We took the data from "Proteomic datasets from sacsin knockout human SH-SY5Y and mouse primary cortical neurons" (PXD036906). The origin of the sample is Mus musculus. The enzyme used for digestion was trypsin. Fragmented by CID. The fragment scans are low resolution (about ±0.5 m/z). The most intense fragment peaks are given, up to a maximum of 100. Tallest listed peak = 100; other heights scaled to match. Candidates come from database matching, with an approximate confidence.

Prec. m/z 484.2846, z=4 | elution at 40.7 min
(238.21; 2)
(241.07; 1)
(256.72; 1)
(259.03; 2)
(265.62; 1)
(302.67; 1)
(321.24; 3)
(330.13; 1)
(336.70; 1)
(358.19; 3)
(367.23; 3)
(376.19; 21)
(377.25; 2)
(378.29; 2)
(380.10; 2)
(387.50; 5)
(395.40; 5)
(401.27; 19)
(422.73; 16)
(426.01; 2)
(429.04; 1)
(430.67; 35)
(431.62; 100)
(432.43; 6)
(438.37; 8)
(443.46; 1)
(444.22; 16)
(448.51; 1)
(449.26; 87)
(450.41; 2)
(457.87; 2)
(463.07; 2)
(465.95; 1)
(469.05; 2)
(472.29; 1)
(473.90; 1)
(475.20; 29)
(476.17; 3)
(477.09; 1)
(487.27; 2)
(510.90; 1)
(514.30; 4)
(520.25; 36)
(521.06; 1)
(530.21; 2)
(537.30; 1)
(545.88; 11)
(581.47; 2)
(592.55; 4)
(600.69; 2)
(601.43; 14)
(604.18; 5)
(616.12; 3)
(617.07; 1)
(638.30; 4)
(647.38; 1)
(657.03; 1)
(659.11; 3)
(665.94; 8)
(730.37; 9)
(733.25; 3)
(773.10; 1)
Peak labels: 376.19 is y1, 475.20 is y2, 604.18 is y3, 733.25 is y4, 367.23 is y4(2+), 545.88 is y5(2+), 581.47 is y6(2+), 638.30 is y7(2+), 659.11 is b4, 422.73 is b6(2+), 601.43 is b7(2+), 665.94 is b8(2+), 730.37 is b9(2+), 401.27 is a2, 377.25 is y1 13C, 476.17 is y2 13C
Leading candidate: [+229.1629]-QATENAK[+229.1629]EEVK[+229.1629]
Confidence in the match: very strong
Formula: C75[13C]12H147N18[15N]3O27
Calculated mass: 1933.1089 Da
Precursor mass error: +0.2 ppm
Intensity explained: 30%
Cleavages seen: 7 of 10
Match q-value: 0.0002